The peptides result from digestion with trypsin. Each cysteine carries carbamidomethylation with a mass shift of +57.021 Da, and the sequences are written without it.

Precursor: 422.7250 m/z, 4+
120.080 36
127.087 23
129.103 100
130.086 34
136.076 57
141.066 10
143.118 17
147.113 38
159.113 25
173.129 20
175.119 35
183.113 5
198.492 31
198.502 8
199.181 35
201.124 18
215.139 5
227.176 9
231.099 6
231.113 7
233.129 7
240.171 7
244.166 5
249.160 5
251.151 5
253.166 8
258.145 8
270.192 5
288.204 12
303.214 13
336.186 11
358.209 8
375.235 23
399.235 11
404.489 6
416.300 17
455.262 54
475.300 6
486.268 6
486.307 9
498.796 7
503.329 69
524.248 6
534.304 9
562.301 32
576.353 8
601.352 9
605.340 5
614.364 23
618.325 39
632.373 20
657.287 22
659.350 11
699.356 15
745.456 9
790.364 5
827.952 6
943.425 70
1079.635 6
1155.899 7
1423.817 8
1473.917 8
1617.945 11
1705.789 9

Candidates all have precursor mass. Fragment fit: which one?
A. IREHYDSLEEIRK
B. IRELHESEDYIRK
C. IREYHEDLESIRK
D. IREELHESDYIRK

Candidate C. b and y ions that find a matching peak: 6 for A, 5 for B, 12 for C and 5 for D.

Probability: 0.99
Fragment annotation:
127.087	b2-NH3^2
129.103	y1-H2O
130.086	y1-NH3
136.076	imm(Y)
147.113	y1
249.160	y6^3
253.166	b2-NH3
270.192	b2
303.214	y2
399.235	b3
416.300	y3
486.268	internal ESIR
486.307	y4-NH3
503.329	y4
534.304	a4
562.301	b4
614.364	y5-H2O
632.373	y5
699.356	b5
745.456	y6
943.425	b7